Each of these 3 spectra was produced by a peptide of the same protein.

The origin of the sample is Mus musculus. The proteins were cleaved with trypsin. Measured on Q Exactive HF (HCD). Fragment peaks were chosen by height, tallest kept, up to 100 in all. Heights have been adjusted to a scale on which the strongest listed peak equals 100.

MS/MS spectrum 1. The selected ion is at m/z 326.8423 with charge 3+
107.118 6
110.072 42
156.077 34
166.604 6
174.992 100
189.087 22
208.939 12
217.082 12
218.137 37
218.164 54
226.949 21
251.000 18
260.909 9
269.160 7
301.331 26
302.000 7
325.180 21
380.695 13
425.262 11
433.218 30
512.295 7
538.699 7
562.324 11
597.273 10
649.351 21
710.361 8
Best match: LSESHRLH
Assignment confidence: 0.99
Other candidates: none in contention
Assignments:
imm. H	110.072
y1	156.077
y2	269.160
y5^2	325.180
y6-H2O^2	380.695
y3	425.262
y7^2	433.218
y4	562.324
y5	649.351
b6	710.361

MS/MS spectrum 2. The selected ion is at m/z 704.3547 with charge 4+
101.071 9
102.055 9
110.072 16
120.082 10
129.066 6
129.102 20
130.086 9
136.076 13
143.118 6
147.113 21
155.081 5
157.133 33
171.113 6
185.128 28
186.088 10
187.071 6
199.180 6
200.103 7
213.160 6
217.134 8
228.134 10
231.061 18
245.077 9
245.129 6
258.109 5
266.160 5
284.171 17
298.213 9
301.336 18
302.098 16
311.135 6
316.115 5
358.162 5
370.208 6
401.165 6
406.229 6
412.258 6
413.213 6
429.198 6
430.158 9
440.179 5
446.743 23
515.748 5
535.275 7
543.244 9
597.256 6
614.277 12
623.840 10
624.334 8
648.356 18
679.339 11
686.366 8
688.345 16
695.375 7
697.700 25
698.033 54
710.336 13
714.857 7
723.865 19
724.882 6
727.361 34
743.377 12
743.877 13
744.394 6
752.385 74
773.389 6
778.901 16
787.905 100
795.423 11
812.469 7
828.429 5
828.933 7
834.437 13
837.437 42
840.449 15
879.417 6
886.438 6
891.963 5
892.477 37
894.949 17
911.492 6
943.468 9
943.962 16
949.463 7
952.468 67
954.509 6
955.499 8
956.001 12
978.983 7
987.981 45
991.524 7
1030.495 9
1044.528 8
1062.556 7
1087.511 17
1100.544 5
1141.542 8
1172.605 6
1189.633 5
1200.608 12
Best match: ALINADELAN(deam)DVAGAEALLDRHQEHK
Assignment confidence: 0.99
Other candidates: none in contention
Assignments:
imm. Q	101.071
imm. E	102.055
imm. H	110.072
int(AG)	129.066
y1-H2O	129.102
y1-NH3	130.086
int(VA-CO)	143.118
y1	147.113
a2	157.133
int(VA)	171.113
b2	185.128
int(NA)	186.088
int(AD)	187.071
int(AGA)	200.103
int(IN)	228.134
int(N(deam)D)	231.061
int(DE)	245.077
int(QE)	258.109
y2-H2O	266.160
y2	284.171
b3	298.213
int(AN(deam)D)	302.098
int(ADE)	316.115
int(DEL)	358.162
int(AN(deam)DV)	401.165
b4	412.258
y3	413.213
int(ADEL)	429.198
int(NADE)	430.158
y10^2	623.840
y11-H2O^2	679.339
y11^2	688.345
b7-NH3	710.336
y12-H2O^2	714.857
y12^2	723.865
b7	727.361
y13-H2O^2	743.377
y13-NH3^2	743.877
y13^2	752.385
y14-H2O^2	778.901
y14^2	787.905
y15-H2O^2	828.429
y15-NH3^2	828.933
y6	834.437
y15^2	837.437
b8	840.449
y16-NH3^2	886.438
y16^2	894.949
b9	911.492
y17-H2O^2	943.468
y17-NH3^2	943.962
y7	949.463
y17^2	952.468
y18-H2O^2	978.983
y18^2	987.981
y19^2	1044.528
y8	1062.556
y20-NH3^2	1100.544
b11	1141.542

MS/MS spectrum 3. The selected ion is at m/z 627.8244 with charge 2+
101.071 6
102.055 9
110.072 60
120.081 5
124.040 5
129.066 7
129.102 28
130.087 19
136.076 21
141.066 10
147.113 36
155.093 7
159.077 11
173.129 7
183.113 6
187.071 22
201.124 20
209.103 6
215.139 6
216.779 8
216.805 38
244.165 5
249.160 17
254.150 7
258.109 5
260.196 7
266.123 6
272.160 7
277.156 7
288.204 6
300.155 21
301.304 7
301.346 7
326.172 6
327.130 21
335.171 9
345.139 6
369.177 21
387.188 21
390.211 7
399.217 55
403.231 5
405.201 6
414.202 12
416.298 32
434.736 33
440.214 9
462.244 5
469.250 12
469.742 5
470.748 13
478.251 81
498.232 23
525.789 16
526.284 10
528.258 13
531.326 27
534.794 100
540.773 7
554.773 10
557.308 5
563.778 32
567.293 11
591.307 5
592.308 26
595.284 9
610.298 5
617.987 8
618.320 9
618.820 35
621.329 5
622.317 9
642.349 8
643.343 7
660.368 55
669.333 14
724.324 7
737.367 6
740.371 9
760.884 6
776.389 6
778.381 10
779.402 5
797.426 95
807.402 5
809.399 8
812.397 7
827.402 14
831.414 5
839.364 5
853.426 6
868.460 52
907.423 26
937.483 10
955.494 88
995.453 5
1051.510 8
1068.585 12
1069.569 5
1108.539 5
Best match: ADISAHEDRLK
Assignment confidence: 0.99
Other candidates: none in contention
Assignments:
imm. E	102.055
imm. H	110.072
y1-H2O	129.102
y1-NH3	130.087
y1	147.113
a2	159.077
int(IS-CO)	173.129
int(IS-H2O)	183.113
b2	187.071
int(IS)	201.124
int(AH)	209.103
y2	260.196
a3	272.160
b3	300.155
b4-H2O	369.177
b4	387.188
y6-H2O^2	390.211
y6^2	399.217
y3	416.298
y7^2	434.736
b5-H2O	440.214
y8-H2O^2	469.250
y8-NH3^2	469.742
y8^2	478.251
b9^2	498.232
y9-H2O^2	525.789
y9-NH3^2	526.284
y4	531.326
y9^2	534.794
b10^2	554.773
a6	567.293
y10^2	592.308
b6	595.284
precursor-H2O^2	618.820
y5-NH3	643.343
y5	660.368
b7	724.324
y6	797.426
y7	868.460
y8-H2O	937.483
y8	955.494
b9	995.453
y9	1068.585
b10	1108.539

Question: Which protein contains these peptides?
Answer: Spectrin alpha chain, non-erythrocytic 1 (Sptan1, P16546).